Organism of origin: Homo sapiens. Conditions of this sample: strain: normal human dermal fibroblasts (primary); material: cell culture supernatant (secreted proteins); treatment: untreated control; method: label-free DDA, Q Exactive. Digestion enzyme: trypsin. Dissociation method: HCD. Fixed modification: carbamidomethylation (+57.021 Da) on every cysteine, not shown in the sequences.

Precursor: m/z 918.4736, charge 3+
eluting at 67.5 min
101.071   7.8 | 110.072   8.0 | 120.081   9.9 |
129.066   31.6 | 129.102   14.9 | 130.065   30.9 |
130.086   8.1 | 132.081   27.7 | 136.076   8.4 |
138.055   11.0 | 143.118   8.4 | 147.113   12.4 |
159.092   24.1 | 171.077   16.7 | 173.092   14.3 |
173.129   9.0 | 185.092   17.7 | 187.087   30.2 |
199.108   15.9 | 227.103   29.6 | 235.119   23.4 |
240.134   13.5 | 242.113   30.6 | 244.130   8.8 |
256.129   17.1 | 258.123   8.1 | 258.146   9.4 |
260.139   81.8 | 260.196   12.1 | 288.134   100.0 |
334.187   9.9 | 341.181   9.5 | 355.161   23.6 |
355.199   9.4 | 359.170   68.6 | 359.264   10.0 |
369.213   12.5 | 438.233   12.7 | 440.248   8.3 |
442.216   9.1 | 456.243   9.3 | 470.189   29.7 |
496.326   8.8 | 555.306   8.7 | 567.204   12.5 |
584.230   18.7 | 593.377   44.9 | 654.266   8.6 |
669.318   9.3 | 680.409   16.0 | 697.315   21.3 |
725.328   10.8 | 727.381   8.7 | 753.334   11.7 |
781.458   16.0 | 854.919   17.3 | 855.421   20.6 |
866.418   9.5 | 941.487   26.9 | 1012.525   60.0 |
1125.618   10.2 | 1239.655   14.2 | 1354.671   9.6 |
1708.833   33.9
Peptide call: TWALTTAVSIPEQDNIACTSPHVLK at M+1
Assignment confidence: 0.90
Calculated mass: 2751.3902 Da; Matched intensity: 69%; Species: Homo sapiens; Neutral mass: 2752.399 Da (M+1 peak)
Fragment assignments: y1 147.113; y2 260.196; y3 359.264; y4 496.326; y5 593.377; y6 680.409; y7 781.458; y8 941.487; y9 1012.525; y10 1125.618; y11 1239.655; y12 1354.671; y15 1708.833; y15++ 854.919; b2 288.134; b3 359.170; y1-H2O 129.102; y1-NH3 130.086; b7-H2O 727.381; a2 260.139; int. TA 173.092; int. SP 185.092; int. PE-CO 199.108; int. PE 227.103; int. PH 235.119; int. AVS-H2O 240.134; int. WA 258.123; int. AVS 258.146; int. PHV 334.187; int. PEQ 355.161; int. PEQD 470.189; int. PEQDN 584.230; int. PEQDNI 697.315; Imm-Q 101.071; Imm-H 110.072; Imm-W 159.092; y15++ 13C 855.421